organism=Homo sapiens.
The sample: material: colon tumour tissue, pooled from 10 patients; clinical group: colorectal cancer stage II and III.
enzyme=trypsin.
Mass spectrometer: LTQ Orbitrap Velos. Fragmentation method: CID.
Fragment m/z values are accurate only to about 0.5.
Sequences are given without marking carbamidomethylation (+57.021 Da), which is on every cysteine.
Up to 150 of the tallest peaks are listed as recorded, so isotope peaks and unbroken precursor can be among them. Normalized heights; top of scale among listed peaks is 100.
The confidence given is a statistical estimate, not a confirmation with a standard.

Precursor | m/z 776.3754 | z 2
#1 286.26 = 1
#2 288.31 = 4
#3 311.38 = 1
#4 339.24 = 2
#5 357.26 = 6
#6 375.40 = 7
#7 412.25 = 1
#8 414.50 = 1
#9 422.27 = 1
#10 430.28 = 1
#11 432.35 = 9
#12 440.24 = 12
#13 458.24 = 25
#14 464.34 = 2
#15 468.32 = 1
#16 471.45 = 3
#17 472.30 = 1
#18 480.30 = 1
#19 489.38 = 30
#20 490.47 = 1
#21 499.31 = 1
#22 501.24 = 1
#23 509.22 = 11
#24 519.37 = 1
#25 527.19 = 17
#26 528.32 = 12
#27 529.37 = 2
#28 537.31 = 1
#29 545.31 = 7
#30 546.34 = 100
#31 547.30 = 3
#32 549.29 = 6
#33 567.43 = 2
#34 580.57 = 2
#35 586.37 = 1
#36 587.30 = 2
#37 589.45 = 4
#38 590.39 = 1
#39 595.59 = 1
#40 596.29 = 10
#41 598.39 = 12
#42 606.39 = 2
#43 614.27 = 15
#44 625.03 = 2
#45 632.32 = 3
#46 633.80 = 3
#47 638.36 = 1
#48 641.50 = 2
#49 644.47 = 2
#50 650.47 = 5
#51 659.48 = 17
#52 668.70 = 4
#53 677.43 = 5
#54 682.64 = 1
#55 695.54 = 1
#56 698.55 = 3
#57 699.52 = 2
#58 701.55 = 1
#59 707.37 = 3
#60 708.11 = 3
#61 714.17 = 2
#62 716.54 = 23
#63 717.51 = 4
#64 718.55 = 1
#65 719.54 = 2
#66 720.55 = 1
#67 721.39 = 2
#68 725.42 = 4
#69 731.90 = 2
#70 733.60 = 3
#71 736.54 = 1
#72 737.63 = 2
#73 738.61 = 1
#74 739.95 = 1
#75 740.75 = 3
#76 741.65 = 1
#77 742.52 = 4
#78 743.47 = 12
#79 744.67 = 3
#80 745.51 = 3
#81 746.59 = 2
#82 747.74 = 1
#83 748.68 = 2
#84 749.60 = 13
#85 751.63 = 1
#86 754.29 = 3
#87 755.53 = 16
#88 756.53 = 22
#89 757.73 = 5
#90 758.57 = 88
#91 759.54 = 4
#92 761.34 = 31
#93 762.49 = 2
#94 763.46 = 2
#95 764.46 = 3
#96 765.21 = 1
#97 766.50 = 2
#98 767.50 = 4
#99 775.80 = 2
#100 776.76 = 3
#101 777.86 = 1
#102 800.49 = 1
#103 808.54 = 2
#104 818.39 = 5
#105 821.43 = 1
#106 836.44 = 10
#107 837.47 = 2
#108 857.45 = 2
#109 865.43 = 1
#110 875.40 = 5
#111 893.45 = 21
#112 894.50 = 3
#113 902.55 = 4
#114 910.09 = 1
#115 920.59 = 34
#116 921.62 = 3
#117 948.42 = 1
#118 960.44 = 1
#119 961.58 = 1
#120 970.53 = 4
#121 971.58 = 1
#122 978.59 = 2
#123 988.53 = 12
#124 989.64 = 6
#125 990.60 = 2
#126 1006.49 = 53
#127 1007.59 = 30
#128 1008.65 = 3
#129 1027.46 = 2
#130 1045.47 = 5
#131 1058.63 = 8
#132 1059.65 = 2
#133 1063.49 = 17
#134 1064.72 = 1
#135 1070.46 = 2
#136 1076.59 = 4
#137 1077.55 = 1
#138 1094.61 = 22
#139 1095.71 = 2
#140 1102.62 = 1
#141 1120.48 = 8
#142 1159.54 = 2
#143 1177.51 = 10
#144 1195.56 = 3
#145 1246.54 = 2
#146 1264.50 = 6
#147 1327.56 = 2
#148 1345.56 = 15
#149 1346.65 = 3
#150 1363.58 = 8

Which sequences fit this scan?
#1 [Gln->pyro-Glu]-QSSATSSFGGLGGGSVR[Methyl] [99%]

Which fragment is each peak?
y2 (288.31), b4-H2O (339.24), y3 (375.40), y4 (432.35), b5-H2O (440.24), b5 (458.24), y5 (489.38), y5 iso1 (490.47), b6-H2O (527.19), b6 (545.31), y6 (546.34), y6 iso1 (547.30), y13^2 (598.39), b7-H2O (614.27), b7 (632.32), y7 (659.48), y15^2 (677.43), y8-H2O (698.55), y8 (716.54), y8 iso1 (717.51), y9-H2O (755.53), y9-NH3 (756.53), b8-H2O (761.34), p-H2O^2 (767.50), b9-H2O (818.39), b9 (836.44), b9 iso1 (837.47), b10-H2O (875.40), b10 (893.45), b10 iso1 (894.50), y10-H2O (902.55), y10 (920.59), y10 iso1 (921.62), b11-H2O (988.53), b11 (1006.49), y11 (1007.59), y11 iso1 (1008.65), b12-H2O (1045.47), b12 (1063.49), y12-H2O (1076.59), y12 (1094.61), y12 iso1 (1095.71), b13 (1120.48), b14-H2O (1159.54), b14 (1177.51), b16 (1363.58)

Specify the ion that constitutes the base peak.
Ion y6 is the peak at m/z 546.34: the last 6 residues (GGGSVR), charge 1+.

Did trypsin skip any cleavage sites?
Missed sites: 0.